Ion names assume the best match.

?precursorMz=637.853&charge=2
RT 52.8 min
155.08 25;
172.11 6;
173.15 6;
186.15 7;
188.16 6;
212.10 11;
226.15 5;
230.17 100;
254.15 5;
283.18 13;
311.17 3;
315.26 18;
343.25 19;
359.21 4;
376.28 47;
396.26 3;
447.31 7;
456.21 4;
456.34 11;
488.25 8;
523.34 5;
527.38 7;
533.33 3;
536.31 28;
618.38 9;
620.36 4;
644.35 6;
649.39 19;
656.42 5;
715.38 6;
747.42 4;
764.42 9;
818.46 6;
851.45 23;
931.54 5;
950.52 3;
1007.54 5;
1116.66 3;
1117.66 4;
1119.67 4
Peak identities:
212.10: int(GPG)
230.17: cleaved tag
254.15: int(PGV)
311.17: int(GPGV)
376.28: y_1
456.21: int(PGVSD)
536.31: y_2
649.39: y_3
764.42: y_4
851.45: y_5
950.52: y_6
1007.54: y_7
Peptide candidates:
#1 LGPGVSDIC(cam)K(tmt)	very high
Modified residues: carbamidomethylation on C9 and a TMT 6/10/11-plex tag on K10 | Bond coverage: 7 of 9 | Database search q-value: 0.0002 | Source protein: Prosaposin (Psap, Q61207) | Protein positions: 232-241 | Protein's organism: Mus musculus | Measured neutral mass: 1273.691 Da

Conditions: The sample analysed here came from Mus musculus. Digestion: trypsin. What were the spectra measured on? Q Exactive HF.